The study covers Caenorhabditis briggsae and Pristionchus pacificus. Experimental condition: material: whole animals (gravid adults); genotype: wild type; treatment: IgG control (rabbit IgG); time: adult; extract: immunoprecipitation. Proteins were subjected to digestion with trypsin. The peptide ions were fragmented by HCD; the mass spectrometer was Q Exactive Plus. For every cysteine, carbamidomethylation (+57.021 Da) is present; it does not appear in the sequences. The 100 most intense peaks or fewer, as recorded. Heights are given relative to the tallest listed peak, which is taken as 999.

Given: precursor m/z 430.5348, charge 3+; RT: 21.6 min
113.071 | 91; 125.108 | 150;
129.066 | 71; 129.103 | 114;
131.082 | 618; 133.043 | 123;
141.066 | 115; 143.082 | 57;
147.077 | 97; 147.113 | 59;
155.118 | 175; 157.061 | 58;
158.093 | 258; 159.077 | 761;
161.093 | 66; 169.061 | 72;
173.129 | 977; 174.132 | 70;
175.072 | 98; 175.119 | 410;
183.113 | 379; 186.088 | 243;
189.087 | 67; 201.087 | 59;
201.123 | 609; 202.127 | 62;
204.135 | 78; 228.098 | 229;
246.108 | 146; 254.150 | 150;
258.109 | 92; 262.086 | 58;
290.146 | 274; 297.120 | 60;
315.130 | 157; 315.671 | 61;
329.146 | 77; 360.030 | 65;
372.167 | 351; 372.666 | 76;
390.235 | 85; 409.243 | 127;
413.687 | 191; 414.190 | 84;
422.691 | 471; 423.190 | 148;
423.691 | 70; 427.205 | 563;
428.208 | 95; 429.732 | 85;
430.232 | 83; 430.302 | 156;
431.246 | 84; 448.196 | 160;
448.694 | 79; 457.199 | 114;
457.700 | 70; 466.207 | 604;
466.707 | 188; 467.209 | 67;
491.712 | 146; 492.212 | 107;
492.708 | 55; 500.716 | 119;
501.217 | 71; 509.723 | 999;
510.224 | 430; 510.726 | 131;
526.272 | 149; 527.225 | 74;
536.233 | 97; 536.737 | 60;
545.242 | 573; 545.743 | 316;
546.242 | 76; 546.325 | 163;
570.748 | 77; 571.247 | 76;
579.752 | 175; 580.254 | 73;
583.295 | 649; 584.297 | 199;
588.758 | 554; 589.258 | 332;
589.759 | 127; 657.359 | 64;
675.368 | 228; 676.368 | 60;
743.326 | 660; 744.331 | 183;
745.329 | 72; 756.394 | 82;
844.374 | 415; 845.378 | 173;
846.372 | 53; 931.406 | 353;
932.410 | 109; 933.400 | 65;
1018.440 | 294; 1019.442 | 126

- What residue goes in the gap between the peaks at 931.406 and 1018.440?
  Observed difference: 87.034. Matching residue: serine (S). Residue mass: 87.032.

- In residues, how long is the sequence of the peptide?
  It contains 12 residues.

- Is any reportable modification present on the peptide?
  No, none to report.

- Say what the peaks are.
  {"175.119": "y1", "290.146": "y2", "427.205": "y3", "526.272": "y4", "583.295": "y5", "743.326": "y6", "372.167": "y6²⁺", "844.374": "y7", "422.691": "y7²⁺", "931.406": "y8", "466.207": "y8²⁺", "1018.440": "y9", "509.723": "y9²⁺", "545.242": "y10²⁺", "588.758": "y11²⁺", "201.123": "b2", "158.093": "y1-NH3", "413.687": "y7-H2O²⁺", "457.199": "y8-H2O²⁺", "500.716": "y9-H2O²⁺", "536.233": "y10-H2O²⁺", "579.752": "y11-H2O²⁺", "183.113": "b2-H2O", "254.150": "b3-H2O", "173.129": "a2", "131.082": "SA-CO internal", "141.066": "SA-H2O internal", "147.077": "SS-CO internal", "157.061": "SS-H2O internal", "159.077": "SA internal", "161.093": "ST-CO internal", "175.072": "SS internal", "189.087": "ST internal", "228.098": "SAS-H2O internal", "246.108": "SAS internal", "262.086": "TC internal", "133.043": "imm(C(cam))", "174.132": "a2 isotope", "202.127": "b2 isotope", "372.666": "y6²⁺ isotope", "414.190": "y7-H2O²⁺ isotope", "423.190": "y7²⁺ isotope", "423.691": "y7²⁺ 2nd isotope", "428.208": "y3 isotope", "457.700": "y8-H2O²⁺ isotope", "466.707": "y8²⁺ isotope", "467.209": "y8²⁺ 2nd isotope", "501.217": "y9-H2O²⁺ isotope", "510.224": "y9²⁺ isotope", "510.726": "y9²⁺ 2nd isotope", "536.737": "y10-H2O²⁺ isotope", "545.743": "y10²⁺ isotope", "546.242": "y10²⁺ 2nd isotope", "580.254": "y11-H2O²⁺ isotope", "584.297": "y5 isotope", "589.258": "y11²⁺ isotope", "589.759": "y11²⁺ 2nd isotope", "744.331": "y6 isotope", "745.329": "y6 2nd isotope", "845.378": "y7 isotope", "932.410": "y8 isotope", "1019.442": "y9 isotope"}

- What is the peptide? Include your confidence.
  LSASSTCGVHDR
Est. probability: 0.99
Probable co-eluting peptide: NAEGVSVGK, charge 2, m/z 430.73; its peaks: y1 147.113, b2 186.088, y2 204.135, b3 315.130, y4 390.235, y6 546.325, y7 675.368